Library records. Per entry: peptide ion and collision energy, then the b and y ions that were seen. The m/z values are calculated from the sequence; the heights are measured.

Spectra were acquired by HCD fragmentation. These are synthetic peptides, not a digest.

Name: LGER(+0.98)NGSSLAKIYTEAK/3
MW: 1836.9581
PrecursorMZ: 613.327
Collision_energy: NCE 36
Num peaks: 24
147.113 48 y1
171.113 75 b2
218.150 100 y2
300.155 51 b3
347.193 16 y3
426.745 12 y7++
448.240 43 y4
462.263 12 y8++
518.805 3 y9++
562.322 20 y10++
605.838 17 y11++
611.304 96 y5
634.348 42 y12++
691.370 99 y13++
724.388 74 y6
846.434 9 b16++
852.483 43 y7
862.944 6 y16++
923.520 47 y8
1036.604 9 y9
1123.636 15 y10
1210.668 8 y11
1267.689 12 y12
1381.732 10 y13

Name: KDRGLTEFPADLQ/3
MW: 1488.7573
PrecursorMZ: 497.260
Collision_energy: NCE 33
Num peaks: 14
147.076 100 y1
244.129 1 b2
260.160 10 y2
400.717 6 b7++
474.251 38 b8++
522.777 10 b9++
558.296 11 b10++
570.336 2 b5
615.809 57 b11++
671.383 2 b6
672.351 5 b12++
800.426 11 b7
947.495 20 b8
1230.611 5 b11

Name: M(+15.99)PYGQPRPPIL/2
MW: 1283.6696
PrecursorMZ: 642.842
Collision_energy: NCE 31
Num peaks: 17
132.102 6 y1
245.095 17 b2
408.159 16 b3
439.292 20 y4
465.180 3 b4
472.226 1 b8++
520.753 3 b9++
569.324 14 y10++
577.295 5 b10++
593.239 7 b5
595.393 4 y5
692.445 100 y6
820.504 15 y7
846.393 4 b7
877.525 82 y8
1040.589 46 y9
1137.641 21 y10

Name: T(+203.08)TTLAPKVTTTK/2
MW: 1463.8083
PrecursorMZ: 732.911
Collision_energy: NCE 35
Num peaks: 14
147.113 3 y1
248.160 3 y2
349.208 5 y3
387.740 6 y7++
423.258 3 y8++
450.256 12 y4
479.800 2 y9++
530.324 9 y10++
549.324 10 y5
677.419 5 y6
774.472 100 y7
845.509 35 y8
958.593 13 y9
1059.641 16 y10

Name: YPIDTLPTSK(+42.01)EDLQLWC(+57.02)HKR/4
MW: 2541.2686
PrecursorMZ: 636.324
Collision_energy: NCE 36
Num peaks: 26
175.119 43 y1
261.123 16 b2
303.214 22 y2
393.695 12 y5++
440.273 28 y3
450.237 7 y6++
489.234 19 b4
514.266 16 y7++
518.933 5 y11+++
570.808 24 y8++
590.282 23 b5
600.303 76 y4
628.322 33 y9++
685.354 18 y16+++
692.843 46 y10++
703.366 39 b6
777.896 15 y11++
786.383 100 y5
821.412 34 y12++
871.936 16 y13++
899.467 65 y6
920.462 15 y14++
1027.525 41 y7
1140.609 19 y8
1255.636 25 y9
1384.679 22 y10

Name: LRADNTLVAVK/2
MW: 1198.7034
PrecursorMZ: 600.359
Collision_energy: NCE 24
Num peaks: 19
147.113 70 y1
246.181 48 y2
270.192 6 b2
317.218 41 y3
336.177 2 b6++
392.719 16 b7++
416.287 13 y4
442.253 50 b8++
456.257 19 b4
477.772 67 b9++
527.306 13 b10++
529.371 2 y5
671.347 10 b6
744.461 18 y7
784.431 37 b7
883.500 58 b8
930.525 14 y9
954.537 100 b9
1053.605 81 b10

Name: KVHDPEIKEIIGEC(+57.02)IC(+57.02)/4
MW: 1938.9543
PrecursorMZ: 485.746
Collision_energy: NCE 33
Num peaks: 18
179.048 100 y1
228.171 1 b2
240.632 2 b4++
292.133 3 y2
353.680 2 b6++
365.230 5 b3
410.222 1 b7++
474.269 1 b8++
480.257 17 b4
496.940 3 b13+++
538.790 5 b9++
595.332 8 b10++
651.874 8 b11++
680.385 5 b12++
706.352 2 b6
744.906 9 b13++
819.436 4 b7
824.922 3 b14++

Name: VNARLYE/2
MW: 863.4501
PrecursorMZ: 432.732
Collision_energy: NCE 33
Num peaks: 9
148.060 23 y1
214.119 9 b2
311.124 8 y2
441.257 11 b4
554.341 7 b5
580.309 8 y4
651.346 52 y5
717.404 7 b6
765.389 100 y6

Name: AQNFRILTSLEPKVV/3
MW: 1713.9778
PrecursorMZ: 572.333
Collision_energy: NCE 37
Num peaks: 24
118.086 11 y1
173.128 18 y3++
200.103 58 b2
217.155 14 y2
309.161 25 b5++
314.146 9 b3
345.250 21 y3
365.703 7 b6++
422.245 4 b7++
442.302 100 y4
461.214 2 b4
571.345 12 y5
617.315 44 b5
684.429 6 y6
701.427 6 y12++
730.399 36 b6
758.448 6 y13++
771.461 10 y7
843.484 17 b7
872.509 14 y8
944.531 10 b8
1031.563 14 b9
1144.647 5 b10
1273.690 8 b11

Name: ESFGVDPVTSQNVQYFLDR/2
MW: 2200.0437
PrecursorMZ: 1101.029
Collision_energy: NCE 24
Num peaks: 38
175.119 18 y1
217.082 4 b2
290.146 27 y2
364.150 7 b3
403.230 34 y3
421.172 26 b4
520.240 38 b5
550.298 54 y4
635.267 59 b6
685.839 3 y11++
713.362 43 y5
732.320 5 b7
783.899 77 y13++
831.388 36 b8
841.420 78 y6
890.947 3 y15++
919.458 14 y16++
932.436 14 b9
940.489 14 y7
992.992 24 y17++
1019.468 5 b10
1036.508 3 y18++
1054.532 29 y8
1147.527 5 b11
1182.590 23 y9
1261.570 3 b12
1269.622 49 y10
1360.638 9 b13
1370.670 77 y11
1469.738 7 y12
1488.697 5 b14
1566.791 100 y13
1651.760 4 b15
1681.818 49 y14
1780.886 3 y15
1798.828 2 b16
1837.908 2 y16
1911.912 1 b17